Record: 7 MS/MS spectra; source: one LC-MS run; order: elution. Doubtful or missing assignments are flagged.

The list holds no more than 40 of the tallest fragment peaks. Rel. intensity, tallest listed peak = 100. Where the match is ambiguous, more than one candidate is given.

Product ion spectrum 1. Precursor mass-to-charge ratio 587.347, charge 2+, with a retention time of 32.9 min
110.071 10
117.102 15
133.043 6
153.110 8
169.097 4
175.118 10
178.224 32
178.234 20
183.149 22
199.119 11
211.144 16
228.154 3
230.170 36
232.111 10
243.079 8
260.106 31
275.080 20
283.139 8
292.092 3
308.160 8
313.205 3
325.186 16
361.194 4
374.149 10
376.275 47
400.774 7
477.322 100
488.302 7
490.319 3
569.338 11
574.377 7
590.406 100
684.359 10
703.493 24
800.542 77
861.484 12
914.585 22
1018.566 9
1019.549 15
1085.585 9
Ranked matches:
1) VC[Carbamidomethyl]NPIITK[TMT6plex]	0.99
Modifications: carbamidomethylation on C2 and a TMT 6/10/11-plex tag on K8; Neutral mass: 1172.679 Da
Annotation: 133.043 Imm-C(cam), 183.149 int PI-CO, 211.144 int PI, 230.170 tag ion, 232.111 a2, 260.106 b2, 275.080 int C[Carbamidomethyl]N, 325.186 int NPI, 374.149 b3, 376.275 y1, 400.774 y5²⁺, 477.322 y2, 590.406 y3, 703.493 y4, 800.542 y5, 914.585 y6

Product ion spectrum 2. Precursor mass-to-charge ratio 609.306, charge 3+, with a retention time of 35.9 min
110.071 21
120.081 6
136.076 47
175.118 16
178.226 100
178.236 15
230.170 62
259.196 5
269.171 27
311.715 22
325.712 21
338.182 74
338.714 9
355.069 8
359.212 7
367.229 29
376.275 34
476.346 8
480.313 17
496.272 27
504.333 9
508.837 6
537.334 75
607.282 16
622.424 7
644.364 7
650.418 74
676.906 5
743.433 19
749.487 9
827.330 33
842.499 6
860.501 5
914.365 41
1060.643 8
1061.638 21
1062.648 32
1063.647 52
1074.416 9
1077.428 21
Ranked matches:
1) [TMT6plex]-HIGLVYSGM[Dioxidation]GPDYR	0.90
Modifications: a TMT 6/10/11-plex tag on the N-terminus and dioxidation on M9; Neutral mass: 1824.896 Da
Annotation: 110.071 Imm-H, 136.076 Imm-Y, 175.118 y1, 230.170 tag ion, 269.171 b3²⁺, 325.712 b4²⁺, 338.182 y2, 367.229 b1, 480.313 b2, 537.334 b3, 607.282 y5, 622.424 a4, 650.418 b4, 749.487 b5, 827.330 y7, 914.365 y8, 1077.428 y9

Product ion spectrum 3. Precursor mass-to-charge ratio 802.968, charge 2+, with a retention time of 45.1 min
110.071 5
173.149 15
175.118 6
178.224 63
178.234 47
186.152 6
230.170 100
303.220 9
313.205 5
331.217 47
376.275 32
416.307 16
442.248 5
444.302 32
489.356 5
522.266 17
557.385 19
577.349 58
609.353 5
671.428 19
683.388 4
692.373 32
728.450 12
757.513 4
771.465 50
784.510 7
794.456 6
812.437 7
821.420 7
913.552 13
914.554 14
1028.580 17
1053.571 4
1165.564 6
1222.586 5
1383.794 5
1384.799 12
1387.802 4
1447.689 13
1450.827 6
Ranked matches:
1) [TMT6plex]-TILNLEN[Deamidated]SNK[TMT6plex]	0.99
Modifications: a TMT 6/10/11-plex tag on the N-terminus, deamidation on N7 and a TMT 6/10/11-plex tag on K10; Neutral mass: 1603.921 Da
Annotation: 230.170 tag ion, 303.220 a1, 331.217 b1, 376.275 y1, 416.307 a2, 444.302 b2, 557.385 b3, 577.349 y3, 671.428 b4, 692.373 y4, 784.510 b5, 794.456 p-NH3²⁺, 821.420 y5, 913.552 b6, 914.554 b6 M+1, 1028.580 b7

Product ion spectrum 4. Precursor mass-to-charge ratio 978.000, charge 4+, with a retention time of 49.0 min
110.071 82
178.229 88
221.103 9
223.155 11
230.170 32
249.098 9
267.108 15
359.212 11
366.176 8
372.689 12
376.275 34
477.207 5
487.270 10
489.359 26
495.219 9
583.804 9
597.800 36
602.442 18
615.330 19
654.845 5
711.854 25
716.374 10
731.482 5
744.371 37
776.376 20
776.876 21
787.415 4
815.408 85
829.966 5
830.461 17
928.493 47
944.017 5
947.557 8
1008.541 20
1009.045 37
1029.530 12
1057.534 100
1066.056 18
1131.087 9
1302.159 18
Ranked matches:
1) [TMT6plex]-EQQEAIEHIDEVQN[Deamidated]EIDRLNEQASEEILK[TMT6plex]	0.85
Modifications: a TMT 6/10/11-plex tag on the N-terminus, deamidation on N14 and a TMT 6/10/11-plex tag on K29; Neutral mass: 3907.971 Da
Annotation: 110.071 Imm-H, 230.170 tag ion, 249.098 int EH-H2O, 267.108 int EH, 359.212 b1, 366.176 int HID, 376.275 y1, 487.270 b2, 489.359 y2, 495.219 int EHID, 597.800 b8²⁺, 602.442 y3, 615.330 b3, 711.854 b10²⁺, 716.374 a4, 731.482 y4, 744.371 b4, 776.376 b11²⁺, 776.876 b11²⁺ M+1, 787.415 a5, 815.408 b5, 829.966 y12²⁺, 928.493 b6, 944.017 y14²⁺, 947.557 y6, 1008.541 y15²⁺, 1009.045 y15²⁺ M+1, 1057.534 b7, 1066.056 y16²⁺

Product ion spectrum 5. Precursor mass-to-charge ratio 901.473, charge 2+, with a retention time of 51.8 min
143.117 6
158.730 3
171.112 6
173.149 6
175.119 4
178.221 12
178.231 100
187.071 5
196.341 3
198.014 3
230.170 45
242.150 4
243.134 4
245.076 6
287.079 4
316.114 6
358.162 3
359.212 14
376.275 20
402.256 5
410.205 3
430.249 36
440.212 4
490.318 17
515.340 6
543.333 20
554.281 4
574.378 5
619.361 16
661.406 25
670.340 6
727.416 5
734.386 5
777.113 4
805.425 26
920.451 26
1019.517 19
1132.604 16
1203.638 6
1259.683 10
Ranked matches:
1) GLADELALVDADENK[TMT6plex]	0.99
Modifications: a TMT 6/10/11-plex tag on K15; Neutral mass: 1800.931 Da
Annotation: 143.117 a2, 171.112 b2, 230.170 tag ion, 242.150 b3, 316.114 int ADE, 358.162 int DEL, 376.275 y1, 490.318 y2, 619.361 y3, 670.340 b7, 734.386 y4, 805.425 y5, 920.451 y6, 1019.517 y7, 1132.604 y8, 1203.638 y9

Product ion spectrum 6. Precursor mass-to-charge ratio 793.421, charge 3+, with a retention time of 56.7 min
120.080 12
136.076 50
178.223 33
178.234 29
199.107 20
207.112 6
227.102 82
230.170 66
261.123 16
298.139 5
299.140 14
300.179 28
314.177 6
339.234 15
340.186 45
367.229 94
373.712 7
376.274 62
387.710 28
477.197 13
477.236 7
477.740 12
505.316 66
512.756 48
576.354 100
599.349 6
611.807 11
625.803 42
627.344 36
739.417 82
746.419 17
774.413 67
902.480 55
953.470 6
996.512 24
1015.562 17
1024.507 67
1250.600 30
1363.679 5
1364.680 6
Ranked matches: no confident match
Neutral mass: 2377.241 Da

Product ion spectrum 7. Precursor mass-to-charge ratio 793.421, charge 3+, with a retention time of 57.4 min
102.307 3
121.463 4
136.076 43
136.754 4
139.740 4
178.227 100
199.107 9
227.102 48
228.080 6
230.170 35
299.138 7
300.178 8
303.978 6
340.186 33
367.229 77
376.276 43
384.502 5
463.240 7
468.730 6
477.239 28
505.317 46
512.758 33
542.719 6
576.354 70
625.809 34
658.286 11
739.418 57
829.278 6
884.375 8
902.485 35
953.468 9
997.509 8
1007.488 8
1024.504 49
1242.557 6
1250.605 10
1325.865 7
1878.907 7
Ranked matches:
1) [TMT6plex]-HP[Oxidation]YFYAPELLYYAEK[TMT6plex]	0.70
Neutral mass: 2377.241 Da
Annotation: 136.076 Imm-Y, 199.107 int PE-CO, 227.102 int PE, 230.170 tag ion, 340.186 int PEL, 367.229 b1, 376.276 y1, 477.239 b5²⁺, 505.317 y2, 512.758 b6²⁺, 576.354 y3, 625.809 b8²⁺, 658.286 int P[Oxidation]YFYA, 739.418 y4, 902.485 y5, 953.468 b5, 997.509 y14-H2O²⁺, 1024.504 b6, 1250.605 b8

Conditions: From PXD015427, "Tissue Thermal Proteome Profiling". Material from Rattus norvegicus was analysed. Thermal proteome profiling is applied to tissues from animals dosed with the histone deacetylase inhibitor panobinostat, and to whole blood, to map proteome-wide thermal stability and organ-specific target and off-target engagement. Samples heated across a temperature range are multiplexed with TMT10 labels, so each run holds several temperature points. Proteins were subjected to digestion with trypsin. Acquisition details: instrument Q Exactive, fragmentation HCD.